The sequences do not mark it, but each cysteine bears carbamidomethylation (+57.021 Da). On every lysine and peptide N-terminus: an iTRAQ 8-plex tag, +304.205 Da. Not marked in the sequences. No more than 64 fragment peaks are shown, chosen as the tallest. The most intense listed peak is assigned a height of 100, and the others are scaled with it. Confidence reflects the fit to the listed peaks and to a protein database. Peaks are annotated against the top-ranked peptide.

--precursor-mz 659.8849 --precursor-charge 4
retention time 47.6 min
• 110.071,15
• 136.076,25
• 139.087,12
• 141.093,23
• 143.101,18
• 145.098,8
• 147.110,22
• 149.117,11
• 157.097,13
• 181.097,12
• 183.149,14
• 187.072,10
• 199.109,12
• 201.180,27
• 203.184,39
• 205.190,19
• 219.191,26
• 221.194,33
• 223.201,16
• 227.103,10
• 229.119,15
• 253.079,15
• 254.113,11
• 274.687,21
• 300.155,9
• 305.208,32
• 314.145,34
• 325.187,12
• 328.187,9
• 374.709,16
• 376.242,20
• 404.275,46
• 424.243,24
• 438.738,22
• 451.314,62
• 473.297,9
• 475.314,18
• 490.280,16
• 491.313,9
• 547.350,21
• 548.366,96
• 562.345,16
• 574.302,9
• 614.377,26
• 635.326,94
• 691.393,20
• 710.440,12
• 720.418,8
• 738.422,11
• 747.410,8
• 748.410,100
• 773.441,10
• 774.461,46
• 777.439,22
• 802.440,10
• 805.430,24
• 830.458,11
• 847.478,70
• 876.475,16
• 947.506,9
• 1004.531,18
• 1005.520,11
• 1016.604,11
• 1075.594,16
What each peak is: 451.314 y1 +K; 548.366 y2 +P; 274.687 y2++; 774.461 y4 +PE; 710.440 y8++; 635.326 b4; 748.410 b5 +L; 847.478 b6 +V; 1075.594 b8 +LD; 720.418 a5; 300.155 int(LDA); 328.187 int(DLV); 547.350 int(GGK)
Best hit: AGSDLVLDAAVGGKPEPK (prob. 99%)
Mods: only the fixed ones
Calculated mass: 2635.5313 Da
Explained intensity: 39%
Backbone bonds with an ion: 8 of 17
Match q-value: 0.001
Stretches of unproven order: A1-D4, L7-D8, V11-K14, P15-E16

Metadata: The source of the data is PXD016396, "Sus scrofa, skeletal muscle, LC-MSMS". The sample under study is from Sus scrofa domesticus. Muscle lysed in SDS/urea buffer with PMSF, reduced with TCEP, alkylated with iodoacetamide, trypsin digested, iTRAQ 8-plex labelled, pooled and fractionated; nano-LC-MS/MS on an Orbitrap instrument. The sample: run type: fraction series; strain: Duroc x Landrace x Large White crossbred; material: longissimus dorsi skeletal muscle; multiplexed diets: control (1.31% lysine), lysine deficiency (0.83% lysine), lysine rescue, pooled reference; fraction: 12. The proteins had been digested by trypsin. Run on Orbitrap Fusion, fragmented with HCD.